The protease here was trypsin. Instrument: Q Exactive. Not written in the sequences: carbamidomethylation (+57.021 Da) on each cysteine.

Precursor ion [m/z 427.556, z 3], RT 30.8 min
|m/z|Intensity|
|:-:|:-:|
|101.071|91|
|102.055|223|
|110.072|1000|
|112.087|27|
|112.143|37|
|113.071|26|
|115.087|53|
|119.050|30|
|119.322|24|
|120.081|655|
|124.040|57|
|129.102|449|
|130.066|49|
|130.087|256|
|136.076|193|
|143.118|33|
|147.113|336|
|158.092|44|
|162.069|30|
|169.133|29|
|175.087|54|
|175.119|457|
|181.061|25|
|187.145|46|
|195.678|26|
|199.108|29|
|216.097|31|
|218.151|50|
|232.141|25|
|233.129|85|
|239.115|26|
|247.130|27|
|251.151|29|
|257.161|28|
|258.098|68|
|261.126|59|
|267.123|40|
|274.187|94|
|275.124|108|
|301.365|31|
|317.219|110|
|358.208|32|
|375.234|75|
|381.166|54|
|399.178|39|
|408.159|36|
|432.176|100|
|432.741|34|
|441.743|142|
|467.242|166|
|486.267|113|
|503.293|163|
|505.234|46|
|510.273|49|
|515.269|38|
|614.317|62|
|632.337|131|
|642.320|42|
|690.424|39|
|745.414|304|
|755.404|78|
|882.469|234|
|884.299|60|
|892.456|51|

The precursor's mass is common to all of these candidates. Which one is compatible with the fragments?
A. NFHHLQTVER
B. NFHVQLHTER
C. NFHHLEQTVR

C

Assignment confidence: 0.99
Peak assignments: 101.071 -> immonium Q; 102.055 -> immonium E; 110.072 -> immonium H; 112.087 -> immonium R-NH3; 120.081 -> immonium F; 158.092 -> y1-NH3; 175.119 -> y1; 247.130 -> HH-CO internal; 251.151 -> HL internal; 257.161 -> y2-NH3; 274.187 -> y2; 275.124 -> HH internal; 358.208 -> y3-NH3; 375.234 -> y3; 381.166 -> b3-H2O; 399.178 -> b3; 432.741 -> y7-H2O 2+; 441.743 -> y7 2+; 486.267 -> y4-NH3; 503.293 -> y4; 510.273 -> y8 2+; 614.317 -> y5-H2O; 632.337 -> y5; 745.414 -> y6; 882.469 -> y7